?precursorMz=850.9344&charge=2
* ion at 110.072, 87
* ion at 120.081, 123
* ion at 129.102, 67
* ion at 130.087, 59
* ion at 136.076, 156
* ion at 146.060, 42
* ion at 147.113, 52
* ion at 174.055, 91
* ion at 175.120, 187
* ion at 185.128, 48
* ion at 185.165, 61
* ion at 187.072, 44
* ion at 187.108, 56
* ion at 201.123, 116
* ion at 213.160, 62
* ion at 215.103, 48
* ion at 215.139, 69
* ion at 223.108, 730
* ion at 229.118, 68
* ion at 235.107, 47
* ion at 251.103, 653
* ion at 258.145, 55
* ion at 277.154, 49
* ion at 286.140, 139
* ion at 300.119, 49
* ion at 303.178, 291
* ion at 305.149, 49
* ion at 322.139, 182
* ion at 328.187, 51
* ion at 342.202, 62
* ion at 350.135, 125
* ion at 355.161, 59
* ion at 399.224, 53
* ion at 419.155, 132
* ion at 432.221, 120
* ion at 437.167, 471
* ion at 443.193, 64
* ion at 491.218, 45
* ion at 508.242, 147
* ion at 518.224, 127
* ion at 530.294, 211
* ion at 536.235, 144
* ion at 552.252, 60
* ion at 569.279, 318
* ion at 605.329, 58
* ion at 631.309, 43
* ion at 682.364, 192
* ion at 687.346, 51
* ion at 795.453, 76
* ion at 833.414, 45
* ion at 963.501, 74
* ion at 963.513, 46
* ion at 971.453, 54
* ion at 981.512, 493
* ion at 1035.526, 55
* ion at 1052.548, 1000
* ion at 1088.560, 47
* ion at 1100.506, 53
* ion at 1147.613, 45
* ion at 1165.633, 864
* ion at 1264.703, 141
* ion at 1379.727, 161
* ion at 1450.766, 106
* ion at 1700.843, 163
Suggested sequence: SYADVLAEGLIHEQR
Estimated probability: 0.99
PTMs: none
Chemical formula: C74H117N21O25
Calculated monoisotopic mass: 1699.8529 Da
Precursor neutral mass: 1699.854 Da
Residues the ladder does not order: S1-Y2, E8-G9
Ions assigned:
| m/z | ion |
|---|---|
| 110.072 | imm(H) |
| 136.076 | imm(Y) |
| 175.120 | y1 |
| 185.128 | int(LA) |
| 185.165 | int(VL-CO) |
| 187.072 | int(AD) |
| 187.108 | int(DV-CO) |
| 213.160 | int(VL) |
| 215.103 | int(DV) |
| 223.108 | a2 |
| 235.107 | int(YA) |
| 251.103 | b2 |
| 286.140 | int(ADV) |
| 303.178 | y2 |
| 322.139 | b3 |
| 328.187 | int(DVL) |
| 350.135 | int(YAD) |
| 399.224 | int(ADVL) |
| 419.155 | b4-H2O |
| 432.221 | y3 |
| 437.167 | b4 |
| 508.242 | a5 |
| 518.224 | b5-H2O |
| 536.235 | b5 |
| 552.252 | y4-NH3 |
| 569.279 | y4 |
| 631.309 | b6-H2O |
| 682.364 | y5 |
| 795.453 | y6 |
| 963.501 | y8-H2O |
| 981.512 | y8 |
| 1035.526 | y9-NH3 |
| 1052.548 | y9 |
| 1147.613 | y10-H2O |
| 1165.633 | y10 |
| 1264.703 | y11 |
| 1379.727 | y12 |
| 1450.766 | y13 |

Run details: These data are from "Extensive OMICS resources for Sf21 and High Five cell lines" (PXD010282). Species listed for the study: Spodoptera frugiperda and Trichoplusia ni. Experimental condition: strain: Sf21; material: cells; extract: tryptic peptides, high pH reversed-phase prefractionated; method: MaxQuant Andromeda peak list, HCD FTMS. The protease used was trypsin. Note that fragments of known charge are reported as if singly charged.